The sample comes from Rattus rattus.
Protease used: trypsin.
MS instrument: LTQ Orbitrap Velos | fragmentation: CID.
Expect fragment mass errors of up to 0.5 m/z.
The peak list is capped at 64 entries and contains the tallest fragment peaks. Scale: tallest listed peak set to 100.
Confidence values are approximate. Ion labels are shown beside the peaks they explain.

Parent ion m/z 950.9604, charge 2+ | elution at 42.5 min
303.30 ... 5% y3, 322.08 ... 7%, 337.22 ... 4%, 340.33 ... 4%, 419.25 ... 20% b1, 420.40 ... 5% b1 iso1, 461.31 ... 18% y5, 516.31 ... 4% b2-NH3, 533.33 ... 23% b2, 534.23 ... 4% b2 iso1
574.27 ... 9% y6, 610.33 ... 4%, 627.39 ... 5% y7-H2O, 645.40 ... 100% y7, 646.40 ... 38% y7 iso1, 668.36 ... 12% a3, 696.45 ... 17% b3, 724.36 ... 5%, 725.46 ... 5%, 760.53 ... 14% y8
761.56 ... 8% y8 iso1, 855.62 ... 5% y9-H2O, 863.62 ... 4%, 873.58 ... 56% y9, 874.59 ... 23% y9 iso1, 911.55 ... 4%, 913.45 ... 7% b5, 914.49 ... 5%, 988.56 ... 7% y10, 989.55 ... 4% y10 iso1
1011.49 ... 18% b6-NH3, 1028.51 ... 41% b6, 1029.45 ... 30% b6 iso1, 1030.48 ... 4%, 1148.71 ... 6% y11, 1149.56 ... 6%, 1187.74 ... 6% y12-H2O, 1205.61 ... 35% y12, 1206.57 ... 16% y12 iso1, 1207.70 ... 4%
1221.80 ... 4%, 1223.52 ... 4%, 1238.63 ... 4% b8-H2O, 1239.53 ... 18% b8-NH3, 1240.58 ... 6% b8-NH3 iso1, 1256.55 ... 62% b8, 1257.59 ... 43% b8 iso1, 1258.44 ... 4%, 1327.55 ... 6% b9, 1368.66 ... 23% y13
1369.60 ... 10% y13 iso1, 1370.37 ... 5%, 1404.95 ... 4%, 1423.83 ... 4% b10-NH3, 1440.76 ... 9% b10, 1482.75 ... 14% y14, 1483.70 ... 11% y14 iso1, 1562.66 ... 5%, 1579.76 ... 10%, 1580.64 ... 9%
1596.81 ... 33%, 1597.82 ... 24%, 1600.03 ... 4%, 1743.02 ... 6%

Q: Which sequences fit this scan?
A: (itraq8)-NNYGC(cam)DLDALGTGAR - 99%

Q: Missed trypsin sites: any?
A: Missed sites: 0.

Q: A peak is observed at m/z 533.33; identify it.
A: The ion b2 gives the peak at m/z 533.33; it corresponds to the first 2 residues (NN), charge 1+.